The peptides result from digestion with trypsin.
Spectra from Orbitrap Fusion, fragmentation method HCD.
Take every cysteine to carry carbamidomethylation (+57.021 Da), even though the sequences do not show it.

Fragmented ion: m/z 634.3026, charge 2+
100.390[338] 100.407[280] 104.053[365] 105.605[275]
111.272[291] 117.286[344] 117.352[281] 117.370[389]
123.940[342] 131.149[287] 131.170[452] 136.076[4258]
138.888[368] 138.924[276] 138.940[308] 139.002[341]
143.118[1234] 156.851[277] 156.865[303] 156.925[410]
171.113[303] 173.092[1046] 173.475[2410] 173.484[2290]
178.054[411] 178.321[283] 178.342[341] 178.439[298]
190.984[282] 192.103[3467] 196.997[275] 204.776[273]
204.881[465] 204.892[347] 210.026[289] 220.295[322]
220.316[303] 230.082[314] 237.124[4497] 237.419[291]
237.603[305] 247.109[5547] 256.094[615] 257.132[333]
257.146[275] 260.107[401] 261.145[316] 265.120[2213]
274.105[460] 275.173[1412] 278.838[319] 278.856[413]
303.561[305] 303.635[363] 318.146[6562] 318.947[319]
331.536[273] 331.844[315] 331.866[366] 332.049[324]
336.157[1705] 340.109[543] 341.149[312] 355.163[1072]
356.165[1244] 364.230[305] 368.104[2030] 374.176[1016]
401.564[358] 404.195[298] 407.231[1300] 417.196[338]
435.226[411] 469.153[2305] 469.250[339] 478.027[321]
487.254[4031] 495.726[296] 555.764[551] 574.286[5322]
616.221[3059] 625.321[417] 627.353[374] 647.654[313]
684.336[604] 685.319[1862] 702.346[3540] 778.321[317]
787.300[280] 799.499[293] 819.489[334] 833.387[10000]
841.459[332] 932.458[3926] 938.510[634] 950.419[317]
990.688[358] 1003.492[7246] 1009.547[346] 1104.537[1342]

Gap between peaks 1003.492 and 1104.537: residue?
The residue mass of threonine (T) is 101.048, which matches the gap of 101.045.

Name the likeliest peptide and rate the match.
YTAVMQSPDGAK (prob. 99%)

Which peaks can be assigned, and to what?
Imm-M at 104.05 | Imm-Y at 136.08 | AV-CO internal at 143.12 | AV internal at 171.11 | TA internal at 173.09 | a2 at 237.12 | b2-H2O at 247.11 | MQ internal at 260.11 | b2 at 265.12 | y3 at 275.17 | b3-H2O at 318.15 | b3 at 336.16 | PDGA internal at 341.15 | a4 at 407.23 | y8 2+ at 417.20 | b4 at 435.23 | y5 at 487.25 | y6 at 574.29 | y7-H2O at 684.34 | y7-NH3 at 685.32 | y7 at 702.35 | y8 at 833.39 | y9 at 932.46 | y10 at 1003.49 | y11 at 1104.54

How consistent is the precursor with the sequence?
From the calculated m/z, 634.3030, an error of -0.6 ppm follows.

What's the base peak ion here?
That's y8 at m/z 833.387, in other words the last 8 residues (MQSPDGAK), charge 1+.